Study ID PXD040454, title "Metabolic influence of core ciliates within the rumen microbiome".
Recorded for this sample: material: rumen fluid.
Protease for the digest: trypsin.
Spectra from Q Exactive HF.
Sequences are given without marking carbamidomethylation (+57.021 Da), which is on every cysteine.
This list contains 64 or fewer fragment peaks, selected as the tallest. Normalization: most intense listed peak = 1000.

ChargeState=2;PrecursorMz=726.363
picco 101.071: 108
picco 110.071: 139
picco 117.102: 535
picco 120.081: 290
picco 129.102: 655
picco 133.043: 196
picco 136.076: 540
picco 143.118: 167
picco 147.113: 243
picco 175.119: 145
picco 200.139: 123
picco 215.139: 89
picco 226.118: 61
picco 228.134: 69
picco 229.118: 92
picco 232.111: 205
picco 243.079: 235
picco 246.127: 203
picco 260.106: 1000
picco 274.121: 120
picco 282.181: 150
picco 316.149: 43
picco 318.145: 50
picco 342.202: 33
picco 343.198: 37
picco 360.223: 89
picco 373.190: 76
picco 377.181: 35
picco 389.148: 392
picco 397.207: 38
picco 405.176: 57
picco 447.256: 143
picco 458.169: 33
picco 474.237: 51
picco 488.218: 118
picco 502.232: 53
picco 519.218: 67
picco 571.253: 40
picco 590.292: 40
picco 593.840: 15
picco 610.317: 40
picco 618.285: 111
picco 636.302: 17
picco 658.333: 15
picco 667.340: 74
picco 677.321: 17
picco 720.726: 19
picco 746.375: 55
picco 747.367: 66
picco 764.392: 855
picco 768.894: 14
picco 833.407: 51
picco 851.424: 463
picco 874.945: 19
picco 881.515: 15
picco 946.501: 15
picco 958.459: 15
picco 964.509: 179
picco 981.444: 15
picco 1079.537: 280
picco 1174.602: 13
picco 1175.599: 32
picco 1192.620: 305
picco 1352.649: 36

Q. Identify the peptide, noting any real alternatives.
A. VCLDLSPGYSNVK
Probability: 99%

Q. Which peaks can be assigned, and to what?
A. 147.113 [y1+]; 360.223 [y3+]; 447.256 [y4+]; 610.317 [y5+]; 667.340 [y6+]; 764.392 [y7+]; 851.424 [y8+]; 964.509 [y9+]; 1079.537 [y10+]; 1192.620 [y11+]; 1352.649 [y12+]; 260.106 [b2+]; 373.190 [b3+]; 488.218 [b4+]; 129.102 [y1-H2O+]; 343.198 [y3-NH3+]; 746.375 [y7-H2O+]; 747.367 [y7-NH3+]; 833.407 [y8-H2O+]; 946.501 [y9-H2O+]; 1174.602 [y11-H2O+]; 1175.599 [y11-NH3+]; 232.111 [a2+]; 229.118 [int LD]; 246.127 [int CL-CO]; 274.121 [int CL]; 316.149 [int DLS]; 318.145 [int PGY]; 342.202 [int LDL]; 389.148 [int CLD]; 405.176 [int SPGY]; 502.232 [int CLDL]; 519.218 [int PGYSN]; 618.285 [int PGYSNV]; 133.043 [Imm-C(cam)]; 136.076 [Imm-Y]